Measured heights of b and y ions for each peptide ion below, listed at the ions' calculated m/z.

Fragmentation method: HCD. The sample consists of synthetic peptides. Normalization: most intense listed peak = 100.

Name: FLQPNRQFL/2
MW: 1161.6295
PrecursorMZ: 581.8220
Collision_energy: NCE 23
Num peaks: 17
132.102 2 y1
261.160 19 b2
279.170 4 y2
387.716 3 y6^2+
389.218 28 b3
442.741 19 b7^2+
451.746 13 y7^2+
508.288 1 y8^2+
516.275 12 b8^2+
563.330 1 y4
677.373 2 y5
756.415 2 b6
774.426 100 y6
884.474 6 b7
902.484 21 y7
1015.568 1 y8
1031.542 2 b8

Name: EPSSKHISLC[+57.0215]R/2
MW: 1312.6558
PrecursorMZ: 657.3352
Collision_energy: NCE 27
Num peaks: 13
175.119 8 y1
335.150 7 y2
393.208 9 y6^2+
500.771 10 y8^2+
529.262 5 b5
535.266 43 y4
544.287 30 y9^2+
592.814 100 y10^2+
779.405 5 b7
785.409 69 y6
913.504 6 y7
1000.536 6 y8
1087.568 9 y9

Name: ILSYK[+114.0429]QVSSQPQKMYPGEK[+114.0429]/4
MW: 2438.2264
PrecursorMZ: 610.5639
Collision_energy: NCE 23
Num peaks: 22
227.175 32 b2
261.156 17 y1
272.640 4 y4^2+
314.207 4 b3
424.237 4 b6^2+
447.220 4 y3
473.771 4 b7^2+
544.273 35 y4
596.295 32 y9^2+
624.833 3 b10^2+
654.995 7 y15^3+
703.840 5 y11^2+
709.349 6 y16^3+
738.360 100 y17^3+
747.356 33 y12^2+
776.055 25 y18^3+
796.891 13 y13^2+
847.467 7 b6
860.920 5 y14^2+
866.956 6 b14^2+
948.488 4 b15^2+
1191.583 7 y9

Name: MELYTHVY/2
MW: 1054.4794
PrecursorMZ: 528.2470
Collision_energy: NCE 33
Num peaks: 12
182.081 48 y1
261.090 100 b2
281.150 7 y2
341.663 2 y5^2+
374.174 16 b3
388.176 5 b6^2+
418.208 41 y3
519.256 32 y4
682.320 31 y5
775.344 4 b6
795.404 48 y6
924.446 25 y7

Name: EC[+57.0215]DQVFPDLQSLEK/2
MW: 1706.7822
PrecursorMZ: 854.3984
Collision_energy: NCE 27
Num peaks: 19
147.113 3 y1
276.155 4 y2
290.081 13 b2
389.239 2 y3
405.107 6 b3
465.251 2 y8^2+
476.271 11 y4
533.166 15 b4
538.785 2 y9^2+
604.330 5 y5
632.234 22 b5
717.414 10 y6
779.303 7 b6
832.441 5 y7
929.494 100 y8
1076.562 80 y9
1175.631 16 y10
1303.689 3 y11
1418.716 8 y12

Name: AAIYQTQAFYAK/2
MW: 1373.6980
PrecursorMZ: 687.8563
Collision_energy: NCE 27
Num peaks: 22
143.081 13 b2
147.113 14 y1
218.150 28 y2
256.166 71 b3
381.213 33 y3
419.229 10 b4
478.745 5 y8^2+
528.282 22 y4
547.287 6 b5
560.277 23 y9^2+
599.319 29 y5
616.819 9 y10^2+
648.335 4 b6
727.377 23 y6
776.394 2 b7
828.425 95 y7
847.431 4 b8
956.484 75 y8
994.499 4 b9
1119.547 100 y9
1157.563 2 b10
1232.631 10 y10

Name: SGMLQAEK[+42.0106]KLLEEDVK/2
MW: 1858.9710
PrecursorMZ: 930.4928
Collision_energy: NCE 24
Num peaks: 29
147.113 36 y1
246.181 100 y2
276.101 28 b3
361.208 12 y3
389.185 9 b4
490.251 14 y4
517.244 23 b5
564.808 9 b10^2+
588.281 13 b6
619.293 28 y5
685.871 10 b12^2+
717.324 15 b7
732.377 29 y6
736.404 35 y12^2+
750.392 24 b13^2+
792.946 49 y13^2+
807.906 81 b14^2+
845.461 36 y7
857.440 12 b15^2+
1015.524 66 b9
1128.608 49 b10
1143.662 26 y9
1241.692 39 b11
1272.705 34 y10
1343.742 37 y11
1370.735 25 b12
1471.800 22 y12
1499.777 11 b13
1614.804 78 b14

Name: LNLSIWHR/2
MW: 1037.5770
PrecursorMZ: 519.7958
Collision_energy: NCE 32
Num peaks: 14
175.119 24 y1
228.134 87 b2
306.174 3 y4^2+
312.178 17 y2
341.218 8 b3
349.690 6 y5^2+
406.232 12 y6^2+
428.250 3 b4
463.254 13 y7^2+
498.257 49 y3
611.341 41 y4
698.373 100 y5
811.457 67 y6
925.500 26 y7

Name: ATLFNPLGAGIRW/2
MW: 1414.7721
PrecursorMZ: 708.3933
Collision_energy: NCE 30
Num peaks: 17
173.092 5 b2
286.176 7 b3
361.198 6 y2
433.245 6 b4
435.253 14 y8^2+
474.282 2 y3
492.275 4 y9^2+
531.304 10 y4
547.287 6 b5
602.341 7 y5
622.351 1 y11^2+
659.362 27 y6
772.446 8 y7
869.499 100 y8
983.542 40 y9
1130.611 21 y10
1243.695 5 y11

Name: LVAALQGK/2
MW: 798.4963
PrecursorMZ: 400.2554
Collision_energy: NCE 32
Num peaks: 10
147.113 4 y1
204.134 21 y2
213.160 29 b2
284.197 4 b3
332.193 30 y3
355.234 3 b4
445.277 24 y4
516.314 21 y5
587.351 100 y6
686.420 15 y7

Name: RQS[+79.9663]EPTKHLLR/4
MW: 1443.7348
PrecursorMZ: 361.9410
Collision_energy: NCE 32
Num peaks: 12
175.119 25 y1
269.677 28 y4^2+
285.167 100 b2
288.203 35 y2
288.852 11 y7^3+
333.724 7 y5^2+
384.248 17 y6^2+
401.287 47 y3
432.774 27 y7^2+
538.346 76 y4
666.441 24 y5
767.489 25 y6

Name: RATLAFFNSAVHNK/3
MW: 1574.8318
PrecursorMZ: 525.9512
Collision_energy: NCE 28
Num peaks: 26
147.113 6 y1
257.161 2 b5^2+
261.156 12 y2
328.180 7 y6^2+
329.193 2 b3
330.695 4 b6^2+
385.201 10 y7^2+
398.215 19 y3
404.229 4 b7^2+
442.277 12 b4
458.735 13 y8^2+
461.251 4 b8^2+
497.283 18 y4
504.767 7 b9^2+
513.314 67 b5
532.270 5 y9^2+
568.320 19 y5
655.352 32 y6
658.349 6 b12^2+
660.383 100 b6
715.370 2 b13^2+
769.395 48 y7
807.451 27 b7
916.464 15 y8
921.494 6 b8
1178.632 1 b11

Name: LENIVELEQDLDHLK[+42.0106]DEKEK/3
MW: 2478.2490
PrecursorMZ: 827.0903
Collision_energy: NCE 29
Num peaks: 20
147.113 4 y1
243.134 39 b2
276.155 3 y2
357.177 60 b3
404.250 3 y3
470.261 17 b4
533.293 12 y4
569.329 4 b5
648.320 4 y5
698.372 3 b6
770.386 5 y12^2+
818.425 20 y6
834.907 22 y13^2+
891.449 29 y14^2+
955.971 70 y15^2+
1005.505 100 y16^2+
1062.047 17 y17^2+
1068.568 12 y8
1119.068 34 y18^2+
1183.595 16 y9

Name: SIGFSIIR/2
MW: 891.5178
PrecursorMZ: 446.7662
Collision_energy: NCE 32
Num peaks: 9
175.119 10 y1
201.123 12 b2
258.145 4 b3
288.203 3 y2
401.287 2 y3
405.213 2 b4
488.319 12 y4
635.388 8 y5
692.409 100 y6